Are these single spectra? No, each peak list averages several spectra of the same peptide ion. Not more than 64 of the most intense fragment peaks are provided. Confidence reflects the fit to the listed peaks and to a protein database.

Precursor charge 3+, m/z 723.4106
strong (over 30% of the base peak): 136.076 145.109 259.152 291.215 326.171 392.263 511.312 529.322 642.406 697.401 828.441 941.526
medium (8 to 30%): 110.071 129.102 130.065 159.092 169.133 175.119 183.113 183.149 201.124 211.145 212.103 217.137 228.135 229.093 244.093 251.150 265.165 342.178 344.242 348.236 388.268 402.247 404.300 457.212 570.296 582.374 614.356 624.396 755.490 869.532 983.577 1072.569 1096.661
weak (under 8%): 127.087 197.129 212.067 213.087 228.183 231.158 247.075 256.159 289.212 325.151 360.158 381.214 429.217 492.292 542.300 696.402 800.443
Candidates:
1. (+144.10)-NIPIDMIMINNLIHTK(+144.10), 99%
Elemental formula: C91[13C]6H166N24[15N]2O25S2 | Calculated mass: 2167.2101 Da | Matched intensity: 77% | Bonds covered: 13 of 15 | Order not shown by the fragments: I2-I4
Fragment ions: 291.215 is y1 | 392.263 is y2 | 529.322 is y3 | 265.165 is y3²⁺ | 642.406 is y4 | 755.490 is y5 | 869.532 is y6 | 983.577 is y7 | 492.292 is y7²⁺ | 1096.661 is y8 | 614.356 is y9²⁺ | 259.152 is b1 | 582.374 is b4 | 697.401 is b5 | 828.441 is b6 | 941.526 is b7 | 1072.569 is b8 | 511.312 is y3-H2O | 256.159 is y3-H2O²⁺ | 624.396 is y4-H2O | 231.158 is a1 | 344.242 is a2 | 800.443 is a6 | 183.149 is IP-CO internal | 211.145 is IP internal | 228.135 is IN internal | 229.093 is NN internal | 247.075 is DM internal | 251.150 is IH internal | 326.171 is PID internal | 342.178 is INN internal | 360.158 is IDM internal | 457.212 is PIDM internal | 570.296 is PIDMI internal | 110.071 is immonium H | 145.109 is whole tag

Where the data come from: The sample was prepared from Plasmodium falciparum. Tandem mass spectra were obtained by HCD.